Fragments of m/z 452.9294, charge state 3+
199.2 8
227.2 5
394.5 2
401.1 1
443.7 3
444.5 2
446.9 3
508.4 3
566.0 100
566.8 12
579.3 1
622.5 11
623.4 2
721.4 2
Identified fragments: {"394.5": "y6++", "508.4": "y8++ +VE", "566.0": "y9++ +D", "622.5": "y10++ +I", "227.2": "b2 +LI", "199.2": "a2", "446.9": "parent-H2O+++"}
Likeliest peptide: LIDVEEKEILR (confidence 99%)
PTMs: none; Explained intensity: 85%; Bond coverage: 4 of 10; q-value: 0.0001; Neutral mass: 1355.766 Da; Order not shown by the fragments: V4-E5, E6-R11

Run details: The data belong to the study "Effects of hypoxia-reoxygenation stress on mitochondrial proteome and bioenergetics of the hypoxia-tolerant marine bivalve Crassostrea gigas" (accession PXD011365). Sample organism: Magallana gigas. The protease here was trypsin. Acquired with CID fragmentation. Low-resolution MS/MS; allow 0.5 m/z on fragment masses.